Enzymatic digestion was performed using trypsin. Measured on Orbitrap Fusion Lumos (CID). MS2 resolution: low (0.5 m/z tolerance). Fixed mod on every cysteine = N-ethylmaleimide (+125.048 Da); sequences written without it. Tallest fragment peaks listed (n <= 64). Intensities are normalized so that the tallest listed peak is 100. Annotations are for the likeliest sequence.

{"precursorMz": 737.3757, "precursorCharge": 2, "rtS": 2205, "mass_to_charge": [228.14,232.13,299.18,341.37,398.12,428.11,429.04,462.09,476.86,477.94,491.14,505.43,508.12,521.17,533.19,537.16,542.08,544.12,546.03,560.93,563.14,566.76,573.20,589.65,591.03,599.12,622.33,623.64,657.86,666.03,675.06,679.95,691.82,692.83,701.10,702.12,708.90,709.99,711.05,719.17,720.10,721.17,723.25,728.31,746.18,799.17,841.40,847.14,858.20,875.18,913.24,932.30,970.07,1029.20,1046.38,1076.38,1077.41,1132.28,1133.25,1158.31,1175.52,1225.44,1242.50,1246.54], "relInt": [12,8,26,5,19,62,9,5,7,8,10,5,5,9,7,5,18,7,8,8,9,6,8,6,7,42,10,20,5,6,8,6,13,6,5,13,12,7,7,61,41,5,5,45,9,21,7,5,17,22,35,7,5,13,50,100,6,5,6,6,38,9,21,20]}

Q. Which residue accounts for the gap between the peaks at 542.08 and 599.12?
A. Gap: 57.04 | Match: glycine (G) | Residue mass: 57.02

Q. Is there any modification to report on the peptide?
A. None.

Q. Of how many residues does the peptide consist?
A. Its length is 14 residues.

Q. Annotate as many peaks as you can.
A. 232.13 -> y2 +GR; 428.11 -> y4 +PV; 542.08 -> y5 +N; 599.12 -> y6 +G; 799.17 -> y8 +AE; 913.24 -> y9 +N; 1076.38 -> y10 +Y; 1175.52 -> y11 +V; 1246.54 -> y12 +A; 623.64 -> y12²⁺; 228.14 -> b2 +NL; 299.18 -> b3 +A; 398.12 -> b4 +V; 560.93 -> b5 +Y; 675.06 -> b6 +N; 746.18 -> b7 +A; 875.18 -> b8 +E; 932.30 -> b9 +G; 1046.38 -> b10 +N; 1242.50 -> b12 +PV; 1158.31 -> y11-NH3; 544.12 -> b5-NH3; 858.20 -> b8-NH3; 1029.20 -> b10-NH3; 1225.44 -> b12-NH3; 533.19 -> a5; 429.04 -> y4 13C; 1077.41 -> y10 13C

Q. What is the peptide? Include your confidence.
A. NLAVYNAEGNPVGR (confidence 99%)